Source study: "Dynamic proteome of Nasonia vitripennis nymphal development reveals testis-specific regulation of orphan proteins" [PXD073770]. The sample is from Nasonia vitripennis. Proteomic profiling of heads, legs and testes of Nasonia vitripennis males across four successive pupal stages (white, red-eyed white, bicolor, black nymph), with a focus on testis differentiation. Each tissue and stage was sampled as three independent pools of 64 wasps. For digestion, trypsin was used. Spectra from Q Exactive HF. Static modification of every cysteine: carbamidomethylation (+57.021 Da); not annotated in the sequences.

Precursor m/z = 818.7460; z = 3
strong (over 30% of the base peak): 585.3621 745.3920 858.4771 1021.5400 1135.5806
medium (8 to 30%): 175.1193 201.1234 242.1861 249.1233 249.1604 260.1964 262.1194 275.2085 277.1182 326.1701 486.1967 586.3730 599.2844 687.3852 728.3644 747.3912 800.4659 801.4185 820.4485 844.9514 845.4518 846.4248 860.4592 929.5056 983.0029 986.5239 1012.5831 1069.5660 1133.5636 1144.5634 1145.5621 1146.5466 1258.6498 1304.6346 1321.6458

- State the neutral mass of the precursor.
  The expression (m/z − 1.00728) × 3 evaluates to 2453.216 Da.

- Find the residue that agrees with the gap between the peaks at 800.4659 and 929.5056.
  Spacing 129.0397 -> glutamate (E), residue mass 129.0426.

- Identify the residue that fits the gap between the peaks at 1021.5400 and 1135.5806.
  The residue matching the gap of 114.0406 is asparagine (N), residue mass 114.0429.

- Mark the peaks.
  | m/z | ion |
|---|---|
| 260.1964 | y2 |
| 585.3621 | y5 |
| 745.3920 | y6 |
| 858.4771 | y7 |
| 1021.5400 | y8 |
| 1135.5806 | y9 |
| 1321.6458 | y10 |
| 242.1861 | b2 |
| 687.3852 | b6 |
| 800.4659 | b7 |
| 929.5056 | b8 |
| 986.5239 | b9 |
| 1133.5636 | b10 |
| 728.3644 | y6-NH3 |
| 1304.6346 | y10-NH3 |
| 1069.5660 | b10-CH4SO |
| 846.4248 | b14-H2O 2+ |
| 1145.5621 | b19-H2O 2+ |
| 326.1701 | internal PDL |

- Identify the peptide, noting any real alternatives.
  IKGPQYLEGM[Oxidation]WNYICPDLLK
Match confidence: 0.99

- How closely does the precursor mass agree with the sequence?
  The m/z should be 818.7447 in theory, so the error is +1.6 ppm.

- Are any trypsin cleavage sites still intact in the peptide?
  1 missed, following K2.

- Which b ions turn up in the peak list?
  b2, b6, b7, b8, b9 and b10.

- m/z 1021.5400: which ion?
  The peak at m/z 1021.5400 is assigned to y8, which represents the last 8 residues (YICPDLLK), charge 1+.